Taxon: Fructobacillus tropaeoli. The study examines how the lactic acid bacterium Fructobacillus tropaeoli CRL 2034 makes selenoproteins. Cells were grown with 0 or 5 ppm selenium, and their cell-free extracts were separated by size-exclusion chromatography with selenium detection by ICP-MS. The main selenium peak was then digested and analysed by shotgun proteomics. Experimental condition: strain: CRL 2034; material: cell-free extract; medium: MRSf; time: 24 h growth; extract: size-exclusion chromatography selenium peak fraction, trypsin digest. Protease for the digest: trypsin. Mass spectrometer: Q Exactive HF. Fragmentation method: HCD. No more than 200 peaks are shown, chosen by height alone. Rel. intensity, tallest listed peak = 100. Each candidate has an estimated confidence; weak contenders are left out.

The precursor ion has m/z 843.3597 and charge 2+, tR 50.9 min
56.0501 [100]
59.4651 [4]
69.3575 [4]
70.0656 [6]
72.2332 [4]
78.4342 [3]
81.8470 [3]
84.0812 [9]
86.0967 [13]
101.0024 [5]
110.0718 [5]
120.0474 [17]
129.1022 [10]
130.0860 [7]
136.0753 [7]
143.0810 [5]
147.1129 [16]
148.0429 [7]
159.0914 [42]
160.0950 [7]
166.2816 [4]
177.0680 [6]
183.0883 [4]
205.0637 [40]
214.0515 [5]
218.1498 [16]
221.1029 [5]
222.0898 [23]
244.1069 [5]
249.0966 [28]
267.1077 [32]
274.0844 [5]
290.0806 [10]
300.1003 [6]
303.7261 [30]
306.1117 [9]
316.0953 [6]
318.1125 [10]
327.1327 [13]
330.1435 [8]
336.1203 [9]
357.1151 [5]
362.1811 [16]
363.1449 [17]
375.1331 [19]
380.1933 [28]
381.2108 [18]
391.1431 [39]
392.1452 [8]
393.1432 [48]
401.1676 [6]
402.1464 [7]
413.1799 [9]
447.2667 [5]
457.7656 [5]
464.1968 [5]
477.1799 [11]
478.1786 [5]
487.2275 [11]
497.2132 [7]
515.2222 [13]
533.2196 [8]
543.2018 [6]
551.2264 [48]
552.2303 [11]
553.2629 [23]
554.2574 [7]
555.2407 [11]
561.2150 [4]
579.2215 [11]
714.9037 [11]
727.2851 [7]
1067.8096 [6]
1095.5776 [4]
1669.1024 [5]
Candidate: STM[Oxidation]GWPNDLDGDYAK
Match confidence: 0.99
Molecular formula: C72H104N18O27S; Intensity explained: 44%; Cleavages seen: 7 of 14; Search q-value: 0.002; Protein match: Valine--tRNA ligase (valS, A0A3F3GZL7); Location: 471-485; Species: Fructobacillus tropaeoli; Precursor neutral mass: 1684.705 Da; Peptide ends: one end was not made by the enzyme
Peak identities: 70.0656 [immonium P] | 84.0812 [immonium K-NH3] | 86.0967 [immonium L/I] | 129.1022 [y1-H2O] | 130.0860 [y1-NH3] | 136.0753 [immonium Y] | 147.1129 [y1] | 159.0914 [immonium W] | 160.0950 [immonium W isotope] | 218.1498 [y2] | 306.1117 [internal TM[Oxidation]G] | 318.1125 [b3-H2O] | 336.1203 [b3] | 375.1331 [b4-H2O] | 381.2108 [y3] | 391.1431 [internal M[Oxidation]GW] | 392.1452 [internal M[Oxidation]GW isotope] | 393.1432 [b4] | 401.1676 [internal DLDG] | 497.2132 [y9-NH3(2+)] | 515.2222 [b5-CH4SO] | 551.2264 [a5] | 552.2303 [a5 isotope] | 553.2629 [y5] | 554.2574 [y10(2+)] | 555.2407 [internal PNDLD] | 561.2150 [b5-H2O] | 579.2215 [b5]